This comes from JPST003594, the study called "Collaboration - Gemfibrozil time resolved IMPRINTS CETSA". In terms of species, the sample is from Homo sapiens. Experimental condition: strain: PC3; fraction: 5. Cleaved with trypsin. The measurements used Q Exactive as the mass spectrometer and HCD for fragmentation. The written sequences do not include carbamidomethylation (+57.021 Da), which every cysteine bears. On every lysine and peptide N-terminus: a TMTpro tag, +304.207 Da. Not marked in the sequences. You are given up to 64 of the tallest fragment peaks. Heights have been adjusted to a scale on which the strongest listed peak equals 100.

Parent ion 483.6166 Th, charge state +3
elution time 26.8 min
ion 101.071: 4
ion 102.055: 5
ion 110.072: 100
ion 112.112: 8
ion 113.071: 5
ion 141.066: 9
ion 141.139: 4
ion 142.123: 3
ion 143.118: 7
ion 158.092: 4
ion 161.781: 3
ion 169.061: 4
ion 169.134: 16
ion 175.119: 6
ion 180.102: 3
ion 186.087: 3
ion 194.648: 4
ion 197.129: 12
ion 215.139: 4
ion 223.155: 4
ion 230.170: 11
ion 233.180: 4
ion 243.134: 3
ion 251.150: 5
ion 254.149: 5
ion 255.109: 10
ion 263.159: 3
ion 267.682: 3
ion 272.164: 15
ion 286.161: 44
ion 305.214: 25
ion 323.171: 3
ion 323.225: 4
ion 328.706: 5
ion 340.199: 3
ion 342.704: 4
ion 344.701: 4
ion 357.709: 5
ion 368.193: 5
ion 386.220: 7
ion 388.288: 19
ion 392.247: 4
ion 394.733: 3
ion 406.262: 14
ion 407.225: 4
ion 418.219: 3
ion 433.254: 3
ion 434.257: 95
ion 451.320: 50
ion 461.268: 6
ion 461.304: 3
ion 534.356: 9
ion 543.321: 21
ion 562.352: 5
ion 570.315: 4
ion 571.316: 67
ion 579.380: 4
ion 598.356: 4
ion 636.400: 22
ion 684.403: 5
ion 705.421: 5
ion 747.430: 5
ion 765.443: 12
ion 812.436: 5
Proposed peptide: EHLEGQK (near certain, 99%)
Modifications: only the fixed ones
Chemical formula: C51[13C]14H107N13[15N]4O19
Calculated mass: 1447.8280 Da
Explained intensity: 68%
Bond coverage: 6 of 6
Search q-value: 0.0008
Source protein: Zinc finger RNA-binding protein (ZFR, Q96KR1)
Peak annotations: 451.32 = y1, 579.38 = y2, 636.40 = y3, 765.44 = y4, 434.26 = b1, 571.32 = b2, 286.16 = b2²⁺, 684.40 = b3, 342.70 = b3²⁺, 407.23 = b4²⁺, 562.35 = y2-NH3, 747.43 = y4-H2O, 406.26 = a1, 543.32 = a2, 158.09 = internal-GQ-CO, 186.09 = internal-GQ, 215.14 = internal-LE-CO, 223.16 = internal-HL-CO, 243.13 = internal-LE, 251.15 = internal-HL, 101.07 = Imm-Q, 102.06 = Imm-E, 110.07 = Imm-H, 305.21 = intact tag